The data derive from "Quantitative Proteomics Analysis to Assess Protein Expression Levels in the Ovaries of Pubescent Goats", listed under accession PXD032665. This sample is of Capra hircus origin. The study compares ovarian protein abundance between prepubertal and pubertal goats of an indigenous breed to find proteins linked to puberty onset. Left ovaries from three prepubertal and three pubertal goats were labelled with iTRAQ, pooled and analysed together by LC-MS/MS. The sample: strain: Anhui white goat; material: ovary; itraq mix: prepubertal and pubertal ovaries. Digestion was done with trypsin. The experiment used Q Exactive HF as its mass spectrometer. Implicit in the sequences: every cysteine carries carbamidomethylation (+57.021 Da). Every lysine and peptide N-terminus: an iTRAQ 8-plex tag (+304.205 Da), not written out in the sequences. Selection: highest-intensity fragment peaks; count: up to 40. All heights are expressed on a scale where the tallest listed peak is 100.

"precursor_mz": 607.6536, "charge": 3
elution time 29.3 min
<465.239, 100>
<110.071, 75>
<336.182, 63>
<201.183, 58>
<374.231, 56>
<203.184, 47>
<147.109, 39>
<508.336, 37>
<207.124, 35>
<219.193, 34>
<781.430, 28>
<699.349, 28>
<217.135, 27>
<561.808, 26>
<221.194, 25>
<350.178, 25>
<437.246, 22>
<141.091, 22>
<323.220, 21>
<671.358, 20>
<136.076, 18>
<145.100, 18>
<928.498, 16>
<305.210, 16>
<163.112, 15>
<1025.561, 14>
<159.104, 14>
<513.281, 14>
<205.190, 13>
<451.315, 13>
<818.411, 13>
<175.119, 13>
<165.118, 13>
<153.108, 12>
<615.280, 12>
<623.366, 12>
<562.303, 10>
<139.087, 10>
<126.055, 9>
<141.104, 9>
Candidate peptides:
* CPHPPFGTN[Deamidated]GK (confidence 0.99)
Calculated monoisotopic mass: 1819.9501 Da
Matched intensity: 42%
Backbone bonds with an ion: 8 of 10
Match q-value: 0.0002
Measured neutral mass: 1819.939 Da
Order not shown by the fragments: P2-H3, G7-T8
Explained peaks:
451.315,y1 +K
508.336,y2 +G
623.366,y3 +N[Deamidated]
781.430,y5 +GT
928.498,y6 +F
1025.561,y7 +P
513.281,y7^2
561.808,y8^2 +P
465.239,b1 +C
699.349,b3 +PH
350.178,b3^2
437.246,a1
671.358,a3
110.071,immonium H
305.210,tag ion